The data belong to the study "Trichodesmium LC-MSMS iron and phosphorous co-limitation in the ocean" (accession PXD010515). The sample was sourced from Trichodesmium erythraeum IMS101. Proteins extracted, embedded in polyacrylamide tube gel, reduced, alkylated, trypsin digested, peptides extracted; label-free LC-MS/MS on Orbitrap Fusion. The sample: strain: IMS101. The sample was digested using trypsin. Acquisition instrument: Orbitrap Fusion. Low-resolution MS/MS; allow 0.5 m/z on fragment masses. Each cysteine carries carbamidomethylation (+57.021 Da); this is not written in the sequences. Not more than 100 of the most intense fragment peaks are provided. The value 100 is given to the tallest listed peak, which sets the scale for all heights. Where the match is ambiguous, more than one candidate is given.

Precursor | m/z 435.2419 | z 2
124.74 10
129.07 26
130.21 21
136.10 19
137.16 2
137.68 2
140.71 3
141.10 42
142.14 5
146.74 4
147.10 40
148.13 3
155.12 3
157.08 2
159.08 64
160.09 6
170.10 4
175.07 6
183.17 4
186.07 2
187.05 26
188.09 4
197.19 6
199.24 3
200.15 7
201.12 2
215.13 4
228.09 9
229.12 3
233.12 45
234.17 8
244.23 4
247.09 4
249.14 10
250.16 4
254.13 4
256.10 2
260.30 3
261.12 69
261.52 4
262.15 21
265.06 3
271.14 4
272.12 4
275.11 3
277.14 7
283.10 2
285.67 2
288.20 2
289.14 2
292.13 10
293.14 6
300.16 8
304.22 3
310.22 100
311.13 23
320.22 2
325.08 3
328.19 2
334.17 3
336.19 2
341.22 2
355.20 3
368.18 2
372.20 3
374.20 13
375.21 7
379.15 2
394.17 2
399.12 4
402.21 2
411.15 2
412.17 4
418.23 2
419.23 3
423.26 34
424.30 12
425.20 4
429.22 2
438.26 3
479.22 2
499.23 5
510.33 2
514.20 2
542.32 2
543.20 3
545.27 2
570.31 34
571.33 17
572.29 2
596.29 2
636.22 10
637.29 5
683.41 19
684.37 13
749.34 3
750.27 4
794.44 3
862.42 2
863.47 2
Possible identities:
  GELFIYK (prob. 0.99)
Modified residues: none; Theoretical neutral mass: 868.4695 Da; Matched intensity: 45%; Bonds covered: 5 of 6; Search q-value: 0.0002; Taxon: Trichodesmium erythraeum; Observed mass: 868.469 Da
Marked peaks:
129.07  y1-H2O
136.10  imm(Y)
147.10  y1
159.08  a2
187.05  b2
272.12  a3
292.13  y2-H2O
300.16  b3
310.22  y2
423.26  y3
424.30  y3 isotope
429.22  b4-H2O
542.32  b5-H2O
570.31  y4
571.33  y4 isotope
683.41  y5
794.44  y6-H2O